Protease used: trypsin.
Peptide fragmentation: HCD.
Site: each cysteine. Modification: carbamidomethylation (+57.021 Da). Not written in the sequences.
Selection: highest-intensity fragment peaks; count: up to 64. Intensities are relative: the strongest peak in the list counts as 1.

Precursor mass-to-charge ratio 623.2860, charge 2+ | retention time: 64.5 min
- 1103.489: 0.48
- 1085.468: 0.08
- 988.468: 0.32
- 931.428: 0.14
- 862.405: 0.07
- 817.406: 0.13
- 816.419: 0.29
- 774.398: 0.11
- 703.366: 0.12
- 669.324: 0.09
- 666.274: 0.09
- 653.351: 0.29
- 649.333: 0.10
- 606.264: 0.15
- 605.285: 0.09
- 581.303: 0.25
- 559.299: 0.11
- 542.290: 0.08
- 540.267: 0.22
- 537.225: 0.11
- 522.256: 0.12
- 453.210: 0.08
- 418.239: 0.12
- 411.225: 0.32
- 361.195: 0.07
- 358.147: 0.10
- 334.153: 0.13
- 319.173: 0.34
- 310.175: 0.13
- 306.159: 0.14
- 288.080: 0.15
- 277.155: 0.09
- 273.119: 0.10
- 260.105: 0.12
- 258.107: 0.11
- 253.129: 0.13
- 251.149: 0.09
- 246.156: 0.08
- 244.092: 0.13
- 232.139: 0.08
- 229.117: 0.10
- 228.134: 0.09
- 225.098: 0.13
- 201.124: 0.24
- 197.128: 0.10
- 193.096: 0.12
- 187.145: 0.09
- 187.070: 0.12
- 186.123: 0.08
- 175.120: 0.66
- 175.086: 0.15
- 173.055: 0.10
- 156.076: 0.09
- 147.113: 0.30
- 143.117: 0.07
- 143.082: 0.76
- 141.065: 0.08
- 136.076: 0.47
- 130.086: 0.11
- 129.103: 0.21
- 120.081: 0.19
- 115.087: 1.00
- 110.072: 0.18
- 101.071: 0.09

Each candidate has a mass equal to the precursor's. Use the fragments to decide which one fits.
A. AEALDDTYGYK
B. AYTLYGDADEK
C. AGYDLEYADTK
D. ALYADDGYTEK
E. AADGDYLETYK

AADGDYLETYK, candidate E. Matches (b and y ions) = 2 for A, 2 for B, 1 for C, 2 for D and 10 for E.

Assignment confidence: 99%
Assigned peaks: 147.113 = y1+, 310.175 = y2+, 411.225 = y3+, 540.267 = y4+, 653.351 = y5+, 816.419 = y6+, 988.468 = y8+, 1103.489 = y9+, 143.082 = b2+, 258.107 = b3+, 129.103 = y1-H2O+, 130.086 = y1-NH3+, 522.256 = y4-H2O+, 115.087 = a2+, 173.055 = internal DG, 187.070 = internal AD, 244.092 = internal ADG, 277.155 = internal YL, 288.080 = internal DGD, 136.076 = imm Y